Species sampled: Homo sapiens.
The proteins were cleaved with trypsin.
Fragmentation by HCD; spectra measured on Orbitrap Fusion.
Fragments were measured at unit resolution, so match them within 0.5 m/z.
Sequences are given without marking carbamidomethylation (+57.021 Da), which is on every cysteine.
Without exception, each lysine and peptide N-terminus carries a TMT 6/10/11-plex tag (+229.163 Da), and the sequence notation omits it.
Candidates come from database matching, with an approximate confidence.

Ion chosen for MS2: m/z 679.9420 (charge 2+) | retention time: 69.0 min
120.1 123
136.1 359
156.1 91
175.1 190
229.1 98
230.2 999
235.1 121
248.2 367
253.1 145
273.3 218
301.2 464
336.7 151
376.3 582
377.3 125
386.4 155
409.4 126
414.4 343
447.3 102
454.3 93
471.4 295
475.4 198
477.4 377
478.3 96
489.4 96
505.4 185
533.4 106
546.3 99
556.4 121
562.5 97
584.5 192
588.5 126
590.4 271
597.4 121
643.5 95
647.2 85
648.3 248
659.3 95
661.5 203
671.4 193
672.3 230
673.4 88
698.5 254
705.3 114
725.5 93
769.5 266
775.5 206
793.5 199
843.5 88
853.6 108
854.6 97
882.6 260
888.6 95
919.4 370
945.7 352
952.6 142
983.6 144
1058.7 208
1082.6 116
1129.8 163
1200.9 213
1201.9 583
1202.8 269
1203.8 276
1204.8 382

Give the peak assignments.
376.3 y1 +K | 477.4 y2 +T | 590.4 y3 +L | 661.5 y4 +A | 775.5 y5 +N | 888.6 y6 +L | 945.7 y7 +G | 1058.7 y8 +L | 301.2 b1 +A | 414.4 b2 +L | 471.4 b3 +G | 584.5 b4 +L | 698.5 b5 +N | 769.5 b6 +A | 882.6 b7 +L | 983.6 b8 +T | 643.5 y4-H2O | 273.3 a1 | 386.4 a2 | 377.3 y1 M+1 | 478.3 y2 M+1

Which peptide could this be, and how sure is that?
ALGLNALTK
Chance of being right: 99%
Also possible: none close

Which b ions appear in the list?
b1, b2, b3, b4, b5, b6, b7 and b8.

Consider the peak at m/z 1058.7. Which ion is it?
The signal at m/z 1058.7 corresponds to y8, namely the last 8 residues (LGLNALTK), charge 1+.